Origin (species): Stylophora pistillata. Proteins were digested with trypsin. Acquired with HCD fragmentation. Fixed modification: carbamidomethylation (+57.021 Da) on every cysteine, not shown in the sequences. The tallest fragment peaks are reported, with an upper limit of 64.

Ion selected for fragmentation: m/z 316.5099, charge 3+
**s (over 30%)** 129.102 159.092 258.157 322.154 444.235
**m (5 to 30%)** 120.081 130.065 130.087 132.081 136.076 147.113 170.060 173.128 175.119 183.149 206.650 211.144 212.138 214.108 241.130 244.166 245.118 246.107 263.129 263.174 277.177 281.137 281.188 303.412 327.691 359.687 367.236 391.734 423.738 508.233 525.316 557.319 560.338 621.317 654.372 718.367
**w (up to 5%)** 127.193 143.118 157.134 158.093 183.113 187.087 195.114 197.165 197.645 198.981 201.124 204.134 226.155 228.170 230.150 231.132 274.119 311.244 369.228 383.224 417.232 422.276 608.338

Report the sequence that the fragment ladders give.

From precursor m/z 316.5099 and charge 3+, the neutral mass comes to 946.508 Da.

y ions read from the C-terminal end; the starting point is water plus a proton (19.018):
y1 175.119: +156.101 = R
y2 322.154: +147.035 = M(+15.99)
y3 508.233: +186.079 = W
y4 621.317: +113.084 = L/I
y5 718.367: +97.050 = P
From: last y ion; to: whole peptide (MH+); difference: 229.15 = maybe K + T; order not shown

That gives <229.15>PLWM(+15.99)R; these steps do not settle the rest. L is written for L/I.

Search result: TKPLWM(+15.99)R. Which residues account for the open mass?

229.15 = TK (calculated 229.143)
Calculated mass 946.506 Da; observed 946.508 Da.

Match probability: 99%
Peak assignments: 158.093 -> y1-NH3, 159.092 -> W immonium, 175.119 -> y1, 212.138 -> b2-H2O, 230.150 -> b2, 246.107 -> y3-NH3²⁺, 258.157 -> y2-CH4SO, 322.154 -> y2, 327.691 -> y5-CH4SO²⁺, 359.687 -> y5²⁺, 391.734 -> y6-CH4SO²⁺, 422.276 -> b4-H2O, 423.738 -> y6²⁺, 444.235 -> y3-CH4SO, 508.233 -> y3, 525.316 -> internal KPLW, 557.319 -> y4-CH4SO, 621.317 -> y4, 654.372 -> y5-CH4SO, 718.367 -> y5